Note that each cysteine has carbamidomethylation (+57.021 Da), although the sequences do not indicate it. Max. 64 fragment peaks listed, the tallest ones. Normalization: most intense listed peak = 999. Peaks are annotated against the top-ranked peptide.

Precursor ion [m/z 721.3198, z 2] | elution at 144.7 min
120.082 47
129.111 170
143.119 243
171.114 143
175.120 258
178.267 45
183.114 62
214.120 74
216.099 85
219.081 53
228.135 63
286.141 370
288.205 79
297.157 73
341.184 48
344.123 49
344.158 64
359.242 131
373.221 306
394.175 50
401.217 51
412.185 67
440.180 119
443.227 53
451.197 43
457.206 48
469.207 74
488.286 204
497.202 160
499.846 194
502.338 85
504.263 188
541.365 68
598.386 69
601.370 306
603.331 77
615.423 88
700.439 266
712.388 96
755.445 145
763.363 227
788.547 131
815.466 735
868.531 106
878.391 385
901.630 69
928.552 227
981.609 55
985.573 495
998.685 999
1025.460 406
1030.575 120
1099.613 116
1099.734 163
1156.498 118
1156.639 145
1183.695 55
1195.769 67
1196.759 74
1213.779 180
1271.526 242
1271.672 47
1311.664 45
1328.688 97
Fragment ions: 120.082 immonium F, 143.119 a2, 171.114 b2, 175.120 y1, 286.141 b3, 373.221 y3, 504.263 y4, 603.331 y5, 763.363 y6, 878.391 y7, 1025.460 y8, 1156.498 y9, 1271.526 y10
Assignment: GIDMFDCVMPTR (confidence 99%)
Modifications: only the fixed ones | Elemental formula: C60H96N16O19S3 | Calculated monoisotopic mass: 1440.6200 Da | Explained intensity: 30% | Neutral mass: 1440.625 Da | Order taken from the database: G1-I2, P10-T11
Further peaks fit a co-eluting peptide: LGDGNGLDVIEAIR, 2+, precursor 721.39. Ions: 288.205 y2, 359.242 y3, 457.206 b5, 488.286 y4, 601.370 y5, 700.439 y6, 815.466 y7, 928.552 y8, 985.573 y9, 1099.613 y10, 1156.639 y11, 1271.672 y12, 1328.688 y13

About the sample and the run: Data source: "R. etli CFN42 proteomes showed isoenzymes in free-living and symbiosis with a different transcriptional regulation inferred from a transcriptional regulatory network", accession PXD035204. Sample species: Rhizobium etli CFN 42. Peptides were generated by digestion with trypsin. MS instrument: LTQ | fragmentation: HCD.